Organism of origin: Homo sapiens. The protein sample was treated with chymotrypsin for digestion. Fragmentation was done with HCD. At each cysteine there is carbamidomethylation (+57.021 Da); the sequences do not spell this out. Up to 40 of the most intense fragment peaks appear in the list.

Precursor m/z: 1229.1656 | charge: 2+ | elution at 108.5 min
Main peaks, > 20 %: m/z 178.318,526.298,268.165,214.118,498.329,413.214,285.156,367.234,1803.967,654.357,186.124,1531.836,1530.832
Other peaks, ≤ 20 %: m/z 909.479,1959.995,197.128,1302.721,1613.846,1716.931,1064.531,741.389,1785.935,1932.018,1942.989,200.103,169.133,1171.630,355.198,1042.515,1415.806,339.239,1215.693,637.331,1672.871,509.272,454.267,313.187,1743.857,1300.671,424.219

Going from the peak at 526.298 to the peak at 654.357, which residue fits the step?
Subtraction gives 128.059, which matches the residue mass of glutamine (Q) (128.059).

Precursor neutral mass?
2456.317 Da. Working: subtract the proton mass 1.00728 from the m/z, then multiply by 2.

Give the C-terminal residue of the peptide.
Leucine or isoleucine, symbol L/I.

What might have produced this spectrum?
NVAQLQSSVDLSGSKVTASSPVAVL
Match probability: 99%
Runners-up: none found

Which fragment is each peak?
internal PV-CO (169.13), a2 (186.12), internal PV (197.13), internal AQ (200.10), b2 (214.12), internal PVA (268.17), b3 (285.16), internal AQL (313.19), internal SPVA (355.20), internal PVAV (367.23), b4 (413.21), y5 (498.33), b5-NH3 (509.27), b5 (526.30), b6-NH3 (637.33), b6 (654.36), b7 (741.39), b9-H2O (909.48), b10 (1042.52), y13 (1215.69), y14 (1302.72), y15 (1415.81), y16 (1530.83), y16 isotope (1531.84), b16 (1613.85), y18 (1716.93), b18 (1785.94), y19 (1803.97), y20 (1932.02), b20 (1960.00)

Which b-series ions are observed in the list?
b2, b3, b4, b5, b6, b7, b10, b16, b18 and b20.

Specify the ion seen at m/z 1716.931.
Peak m/z 1716.931 -> y18: the last 18 residues (SVDLSGSKVTASSPVAVL), charge 1+.